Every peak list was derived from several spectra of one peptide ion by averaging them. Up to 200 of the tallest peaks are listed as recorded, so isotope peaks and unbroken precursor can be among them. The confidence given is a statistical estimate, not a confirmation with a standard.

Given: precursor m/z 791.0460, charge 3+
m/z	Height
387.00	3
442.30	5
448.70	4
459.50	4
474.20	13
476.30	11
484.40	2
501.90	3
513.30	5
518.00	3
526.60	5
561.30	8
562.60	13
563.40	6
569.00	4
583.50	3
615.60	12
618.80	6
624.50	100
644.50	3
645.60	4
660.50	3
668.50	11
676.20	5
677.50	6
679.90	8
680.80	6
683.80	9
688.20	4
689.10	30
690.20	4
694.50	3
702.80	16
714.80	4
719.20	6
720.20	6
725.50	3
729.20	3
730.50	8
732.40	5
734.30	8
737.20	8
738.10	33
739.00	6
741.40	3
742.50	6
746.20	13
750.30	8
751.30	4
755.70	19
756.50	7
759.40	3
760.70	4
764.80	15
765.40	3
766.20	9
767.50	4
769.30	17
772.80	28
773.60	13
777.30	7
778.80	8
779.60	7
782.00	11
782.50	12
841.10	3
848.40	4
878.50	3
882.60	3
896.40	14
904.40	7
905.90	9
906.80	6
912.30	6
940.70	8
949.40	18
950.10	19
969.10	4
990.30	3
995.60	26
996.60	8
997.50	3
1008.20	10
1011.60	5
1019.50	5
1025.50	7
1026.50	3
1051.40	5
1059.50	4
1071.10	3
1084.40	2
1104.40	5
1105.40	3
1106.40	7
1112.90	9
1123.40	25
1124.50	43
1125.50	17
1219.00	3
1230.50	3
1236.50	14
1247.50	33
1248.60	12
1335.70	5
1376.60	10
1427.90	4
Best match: AFHNDVVIVEPVM[Oxidation]NNDSPTEK
Confidence: 99%
Matched intensity: 44%
Taxon: Schizosaccharomyces pombe
Order taken from the database: A1-I8, P11-V12, P18-E20
Peak identities: 624.50 y11(2+) | 1124.50 b10 | 1247.50 y11 | 738.10 y13(2+) | 689.10 y12(2+) | 995.60 b9 | 949.40 b17(2+) | 1125.50 b10 iso1 | 896.40 b8 | 562.60 b10(2+) | 474.20 y4 | 1248.60 y11 iso1 | 782.50 b14-H2O(2+) | 1376.60 y12 | 1112.90 b20(2+) | 905.90 b16(2+) | 561.30 y5 | 996.60 b9 iso1 | 734.30 b13(2+) | 904.40 y8 | 1051.40 y9 | 676.20 y6 | 848.40 b15(2+)

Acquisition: The sample was prepared from Schizosaccharomyces pombe. Acquired with CID fragmentation. Fragment masses are of low resolution, good to about 0.5 m/z.